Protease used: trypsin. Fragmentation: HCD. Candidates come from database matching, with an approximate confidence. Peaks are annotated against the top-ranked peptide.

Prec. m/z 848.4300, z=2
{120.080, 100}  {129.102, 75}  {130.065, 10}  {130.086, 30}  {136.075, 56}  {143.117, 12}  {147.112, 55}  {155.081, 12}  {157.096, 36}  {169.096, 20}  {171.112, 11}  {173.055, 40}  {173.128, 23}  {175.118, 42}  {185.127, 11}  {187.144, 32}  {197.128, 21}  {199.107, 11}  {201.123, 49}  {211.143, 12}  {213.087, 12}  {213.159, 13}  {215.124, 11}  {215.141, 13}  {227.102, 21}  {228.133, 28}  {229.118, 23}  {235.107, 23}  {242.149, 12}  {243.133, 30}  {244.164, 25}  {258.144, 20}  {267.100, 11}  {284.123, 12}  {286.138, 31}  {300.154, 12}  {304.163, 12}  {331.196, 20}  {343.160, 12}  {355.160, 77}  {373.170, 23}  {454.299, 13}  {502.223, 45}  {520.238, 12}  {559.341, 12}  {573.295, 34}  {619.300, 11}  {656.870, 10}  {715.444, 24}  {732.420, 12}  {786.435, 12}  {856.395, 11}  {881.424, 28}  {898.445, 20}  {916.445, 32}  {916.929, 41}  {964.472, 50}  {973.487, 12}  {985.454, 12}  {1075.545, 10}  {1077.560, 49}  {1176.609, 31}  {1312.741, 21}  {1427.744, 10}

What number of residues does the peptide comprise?
A total of 14 residues.

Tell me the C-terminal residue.
K, that is, lysine.

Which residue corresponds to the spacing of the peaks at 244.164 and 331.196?
The gap is 87.032, which matches serine (S), residue mass 87.032.

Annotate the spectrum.
147.112 [y1 +K], 244.164 [y2 +P], 331.196 [y3 +S], 573.295 [y5 +NQ], 964.472 [y8 +DYI], 1077.560 [y9 +L], 1176.609 [y10 +V], 173.055 [b1 +(carb)-E], 286.138 [b2 +L], 373.170 [b3 +S], 520.238 [b4 +F], 619.300 [b5 +V], 129.102 [y1-H2O], 130.086 [y1-NH3], 355.160 [b3-H2O], 502.223 [b4-H2O], 258.144 [a2], 173.128 [LS-CO internal], 201.123 [LS internal], 213.159 [VL internal], 228.133 [IN internal], 229.118 [LD internal], 235.107 [SF internal], 120.080 [F immonium], 136.075 [Y immonium]

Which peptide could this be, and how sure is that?
(carb)-ELSFVLDYINQSPK (prob. 0.99)

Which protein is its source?
WD repeat-containing protein 75 (WDR75, Q8IWA0), residues 146 to 159.

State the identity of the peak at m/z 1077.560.
That's y9 at m/z 1077.560, in other words the last 9 residues (LDYINQSPK), charge 1+.

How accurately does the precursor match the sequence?
The mass error is -3.6 ppm, as the calculated m/z is 848.4331.

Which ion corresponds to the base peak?
The peak at m/z 120.080 belongs to F immonium, i.e. the immonium ion of phenylalanine.